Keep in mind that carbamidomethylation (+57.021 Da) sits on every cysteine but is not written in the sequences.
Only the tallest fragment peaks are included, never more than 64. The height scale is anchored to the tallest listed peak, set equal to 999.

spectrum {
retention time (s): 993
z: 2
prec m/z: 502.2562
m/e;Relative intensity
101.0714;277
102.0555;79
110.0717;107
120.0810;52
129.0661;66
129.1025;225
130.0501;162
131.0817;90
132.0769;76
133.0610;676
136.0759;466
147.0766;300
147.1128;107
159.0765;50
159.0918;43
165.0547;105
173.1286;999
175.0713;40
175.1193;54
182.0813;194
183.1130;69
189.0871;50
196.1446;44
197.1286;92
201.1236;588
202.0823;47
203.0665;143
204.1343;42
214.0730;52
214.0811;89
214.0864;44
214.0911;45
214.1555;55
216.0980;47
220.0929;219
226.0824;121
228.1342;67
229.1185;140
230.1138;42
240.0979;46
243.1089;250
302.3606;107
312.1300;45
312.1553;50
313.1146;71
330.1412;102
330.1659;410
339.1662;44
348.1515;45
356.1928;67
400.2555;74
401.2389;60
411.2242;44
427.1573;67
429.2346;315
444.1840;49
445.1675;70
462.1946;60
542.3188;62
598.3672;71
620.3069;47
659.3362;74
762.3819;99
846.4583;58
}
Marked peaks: 133.0610 y1+, 220.0929 y2+, 348.1515 y3+, 462.1946 y4+, 201.1236 b2+, 330.1659 b3+, 429.2346 b4+, 542.3188 b5+, 202.0823 y2-H2O+, 203.0665 y2-NH3+, 330.1412 y3-H2O+, 444.1840 y4-H2O+, 445.1675 y4-NH3+, 183.1130 b2-H2O+, 312.1553 b3-H2O+, 411.2242 b4-H2O+, 173.1286 a2+, 401.2389 a4+, 216.0980 QS internal, 228.1342 IN internal, 229.1185 VE internal, 243.1089 NQ internal, 356.1928 INQ internal, 101.0714 immonium Q, 102.0555 immonium E
Assignment: TVEVINQSN
How sure: secure
Mods: none
Precursor mass error: -0.3 ppm
Specificity: one end was not made by the enzyme

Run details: Material from Legionella pneumophila was analysed. Enzyme used for proteolysis: trypsin. MS instrument: Q Exactive | fragmentation: HCD.